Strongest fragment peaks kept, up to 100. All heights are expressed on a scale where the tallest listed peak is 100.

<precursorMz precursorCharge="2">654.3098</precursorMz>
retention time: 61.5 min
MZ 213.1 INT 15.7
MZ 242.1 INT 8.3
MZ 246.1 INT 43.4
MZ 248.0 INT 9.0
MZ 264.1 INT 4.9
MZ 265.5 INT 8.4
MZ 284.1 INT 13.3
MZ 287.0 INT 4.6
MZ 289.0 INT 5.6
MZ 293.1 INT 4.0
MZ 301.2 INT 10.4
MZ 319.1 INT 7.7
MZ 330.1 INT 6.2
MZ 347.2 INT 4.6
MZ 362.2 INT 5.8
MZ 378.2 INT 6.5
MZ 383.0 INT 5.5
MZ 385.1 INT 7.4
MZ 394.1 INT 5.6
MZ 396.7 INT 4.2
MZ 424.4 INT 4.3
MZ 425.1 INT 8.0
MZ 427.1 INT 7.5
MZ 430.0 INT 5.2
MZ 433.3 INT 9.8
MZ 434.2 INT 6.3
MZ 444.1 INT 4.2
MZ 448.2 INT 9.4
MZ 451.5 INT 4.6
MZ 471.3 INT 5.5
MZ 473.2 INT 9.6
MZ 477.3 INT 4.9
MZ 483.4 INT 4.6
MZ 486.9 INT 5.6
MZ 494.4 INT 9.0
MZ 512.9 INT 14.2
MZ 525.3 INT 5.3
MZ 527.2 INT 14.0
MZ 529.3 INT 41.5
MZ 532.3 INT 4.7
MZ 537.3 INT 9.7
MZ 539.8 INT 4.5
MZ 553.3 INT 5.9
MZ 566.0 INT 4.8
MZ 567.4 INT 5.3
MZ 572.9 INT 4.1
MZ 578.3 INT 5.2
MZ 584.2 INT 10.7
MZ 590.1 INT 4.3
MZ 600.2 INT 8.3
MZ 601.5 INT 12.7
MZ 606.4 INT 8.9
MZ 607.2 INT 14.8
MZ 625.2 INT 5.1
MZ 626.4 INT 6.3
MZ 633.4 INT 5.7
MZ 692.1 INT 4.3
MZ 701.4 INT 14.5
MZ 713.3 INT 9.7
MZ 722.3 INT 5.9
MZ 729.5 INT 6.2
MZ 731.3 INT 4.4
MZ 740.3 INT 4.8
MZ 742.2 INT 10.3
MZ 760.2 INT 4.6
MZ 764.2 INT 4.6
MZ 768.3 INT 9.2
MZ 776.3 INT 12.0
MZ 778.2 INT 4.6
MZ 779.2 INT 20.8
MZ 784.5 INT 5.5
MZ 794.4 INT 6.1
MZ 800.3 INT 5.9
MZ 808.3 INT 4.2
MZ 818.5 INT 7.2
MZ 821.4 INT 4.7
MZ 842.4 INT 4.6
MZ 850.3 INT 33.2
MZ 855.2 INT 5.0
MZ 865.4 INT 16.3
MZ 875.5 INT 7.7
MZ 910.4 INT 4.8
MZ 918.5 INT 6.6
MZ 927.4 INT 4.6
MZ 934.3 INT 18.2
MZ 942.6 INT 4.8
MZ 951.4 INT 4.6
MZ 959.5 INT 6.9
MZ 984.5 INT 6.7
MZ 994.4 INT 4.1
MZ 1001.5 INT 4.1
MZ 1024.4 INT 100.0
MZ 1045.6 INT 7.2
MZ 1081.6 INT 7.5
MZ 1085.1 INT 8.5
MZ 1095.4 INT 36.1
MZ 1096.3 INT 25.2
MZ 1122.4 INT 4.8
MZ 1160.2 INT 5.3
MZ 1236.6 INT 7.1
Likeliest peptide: VIAPYNC[+57.0215]EDAR
Confidence: very high
Alternatives: none in contention
Calculated mass: 1306.5976 Da; Error: +5.7 ppm; Stretches of unproven order: V1-I2, N6-D9, A10-R11
Peak assignments:
| m/z | ion |
|---|---|
| 1024.4 | y8 |
| 246.1 | y2 |
| 1095.4 | y9 |
| 1096.3 | y9 13C |
| 213.1 | b2 |
| 512.9 | y8^2+ |
| 284.1 | b3 |
| 473.2 | y4-NH3 |
| 800.3 | b7-H2O |
| 764.2 | y6 |
| 927.4 | y7 |

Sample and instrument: The material is from Leishmania donovani. Sample details: strain: HU3; material: promastigote cells; time: mid-logarithmic growth phase; medium: RPMI with 10% fetal bovine serum and hemin. Digestion: trypsin. Mass spectrometer used: LTQ Orbitrap Velos. Expect fragment mass errors of up to 0.5 m/z.